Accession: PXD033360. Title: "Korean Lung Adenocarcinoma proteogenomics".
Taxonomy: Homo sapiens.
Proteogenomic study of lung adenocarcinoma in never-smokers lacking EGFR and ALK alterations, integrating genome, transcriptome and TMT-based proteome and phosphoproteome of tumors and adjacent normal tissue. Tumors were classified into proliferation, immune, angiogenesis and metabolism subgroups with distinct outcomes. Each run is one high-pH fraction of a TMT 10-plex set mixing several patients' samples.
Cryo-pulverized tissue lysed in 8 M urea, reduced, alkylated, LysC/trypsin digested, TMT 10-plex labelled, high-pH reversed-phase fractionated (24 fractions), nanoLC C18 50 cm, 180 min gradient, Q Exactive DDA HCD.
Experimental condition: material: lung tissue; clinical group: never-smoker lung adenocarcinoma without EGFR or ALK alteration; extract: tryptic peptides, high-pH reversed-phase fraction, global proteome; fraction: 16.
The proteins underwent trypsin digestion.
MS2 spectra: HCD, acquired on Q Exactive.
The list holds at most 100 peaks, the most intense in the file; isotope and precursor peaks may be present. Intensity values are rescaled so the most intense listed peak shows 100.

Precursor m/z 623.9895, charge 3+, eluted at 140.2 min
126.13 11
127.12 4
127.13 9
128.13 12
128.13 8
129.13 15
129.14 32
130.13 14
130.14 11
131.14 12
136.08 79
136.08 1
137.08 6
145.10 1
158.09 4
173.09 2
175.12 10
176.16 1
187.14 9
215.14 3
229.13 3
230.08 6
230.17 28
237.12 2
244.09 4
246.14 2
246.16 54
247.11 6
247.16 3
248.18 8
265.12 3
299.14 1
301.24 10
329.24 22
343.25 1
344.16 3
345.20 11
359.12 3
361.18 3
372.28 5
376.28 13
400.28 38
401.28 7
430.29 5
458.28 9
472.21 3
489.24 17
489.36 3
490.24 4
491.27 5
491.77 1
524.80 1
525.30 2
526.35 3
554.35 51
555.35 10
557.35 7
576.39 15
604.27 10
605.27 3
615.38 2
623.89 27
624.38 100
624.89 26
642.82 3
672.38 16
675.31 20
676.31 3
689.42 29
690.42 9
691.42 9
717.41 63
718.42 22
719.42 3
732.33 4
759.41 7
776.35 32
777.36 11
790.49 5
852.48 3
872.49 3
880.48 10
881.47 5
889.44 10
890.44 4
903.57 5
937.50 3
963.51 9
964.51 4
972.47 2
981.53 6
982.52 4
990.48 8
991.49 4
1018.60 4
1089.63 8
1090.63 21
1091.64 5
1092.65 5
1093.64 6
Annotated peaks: 175.12 (y1+ +R); 246.16 (y2+ +A); 361.18 (y3+ +D); 489.24 (y4+ +Q); 604.27 (y5+ +D); 675.31 (y6+ +A); 776.35 (y7+ +T); 889.44 (y8+ +L); 990.48 (y9+ +T); 329.24 (b1+ +[TMT6plex]-V); 400.28 (b2+ +A); 554.35 (b4+ +PG); 717.41 (b5+ +Y); 880.48 (b6+ +Y); 981.53 (b7+ +T); 158.09 (y1-NH3+); 229.13 (y2-NH3+); 344.16 (y3-NH3+); 472.21 (y4-NH3+); 972.47 (y9-H2O+); 963.51 (b7-H2O+); 301.24 (a1+); 372.28 (a2+); 526.35 (a4+); 689.42 (a5+); 852.48 (a6+); 145.10 (int TA-CO); 173.09 (int TA); 187.14 (int TL-CO); 215.14 (int TL); 237.12 (int YT-CO); 244.09 (int DQ); 247.11 (int YT-H2O); 265.12 (int YT); 359.12 (int DQD); 136.08 (Imm-Y); 230.17 (intact tag); 126.13 (tag reporter); 127.12 (tag reporter); 127.13 (tag reporter); 128.13 (tag reporter); 128.13 (tag reporter); 129.13 (tag reporter); 129.14 (tag reporter); 130.13 (tag reporter); 130.14 (tag reporter); 131.14 (tag reporter); 137.08 (Imm-Y 13C); 247.16 (y2+ 13C); 401.28 (b2+ 13C); 490.24 (y4+ 13C); 555.35 (b4+ 13C); 605.27 (y5+ 13C); 676.31 (y6+ 13C); 690.42 (a5+ 13C); 718.42 (b5+ 13C); 719.42 (b5+ 13C2); 777.36 (y7+ 13C); 881.47 (b6+ 13C); 890.44 (y8+ 13C); 964.51 (b7-H2O+ 13C); 982.52 (b7+ 13C); 991.49 (y9+ 13C)
Best candidate: [TMT6plex]-VAPGYYTLTADQDAR (99%)
Modifications: a TMT 6/10/11-plex tag on the N-terminus | Formula: C80[13C]4H129N20[15N]O27 | Mass error: -0.2 ppm | Bonds covered: 13 of 14 | Source protein: Integrin beta-4 (ITGB4, P16144) | Residues: 916-930 | Organism: Homo sapiens | Precursor neutral mass: 1868.947 Da | Order taken from the database: P3-G4